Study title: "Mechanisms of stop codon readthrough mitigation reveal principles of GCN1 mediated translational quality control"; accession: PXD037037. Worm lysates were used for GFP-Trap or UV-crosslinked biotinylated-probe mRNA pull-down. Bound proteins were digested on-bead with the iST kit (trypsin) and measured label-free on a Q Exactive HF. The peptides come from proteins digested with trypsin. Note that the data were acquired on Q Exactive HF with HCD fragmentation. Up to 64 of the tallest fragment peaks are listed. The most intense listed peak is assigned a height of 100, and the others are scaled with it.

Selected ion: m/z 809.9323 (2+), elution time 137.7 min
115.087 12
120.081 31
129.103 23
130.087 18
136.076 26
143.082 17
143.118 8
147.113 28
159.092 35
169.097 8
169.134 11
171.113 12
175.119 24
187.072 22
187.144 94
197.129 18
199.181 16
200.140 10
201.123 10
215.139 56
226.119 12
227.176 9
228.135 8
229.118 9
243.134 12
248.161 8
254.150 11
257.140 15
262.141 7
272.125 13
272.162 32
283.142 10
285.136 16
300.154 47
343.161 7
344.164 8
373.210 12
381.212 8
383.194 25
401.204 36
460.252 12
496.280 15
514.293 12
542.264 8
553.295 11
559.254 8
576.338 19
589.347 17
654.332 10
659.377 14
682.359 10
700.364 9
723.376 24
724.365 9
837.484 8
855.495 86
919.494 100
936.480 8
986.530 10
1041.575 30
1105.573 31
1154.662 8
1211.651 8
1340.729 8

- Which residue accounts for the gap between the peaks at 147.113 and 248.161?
  Delta = 101.048; match: threonine (T) (residue mass 101.048).

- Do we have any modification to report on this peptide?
  Yes, it bears oxidation on M9.

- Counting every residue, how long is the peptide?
  The peptide is 15 residues long.

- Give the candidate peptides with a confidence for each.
  TLGELWPVM[Oxidation]GGTLTK
Conf.: secure

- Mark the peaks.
  y9 919.494; a2 187.144; y9-CH4SO 855.495; b2 215.139; LGE internal 300.154; b4 401.204; imm W 159.092; b3 272.162; y10 1105.573; y10-CH4SO 1041.575; y1 147.113; b4-H2O 383.194; y7 723.376; y1-H2O 129.103; GE internal 187.072; y6 576.338; y1-NH3 130.087; b2-H2O 197.129; b5-H2O 496.280; y7-CH4SO 659.377; EL internal 243.134; y9^2+ 460.252; a4 373.210; LG internal 171.113; b5 514.293; y10^2+ 553.295; b3-H2O 254.150; b6-H2O 682.359; b6 700.364; LG-CO internal 143.118; PVM[Oxidation] internal 344.164; PVM[Oxidation]GGT internal 559.254; y2 248.161; y13-CH4SO 1340.729; y11-CH4SO 1154.662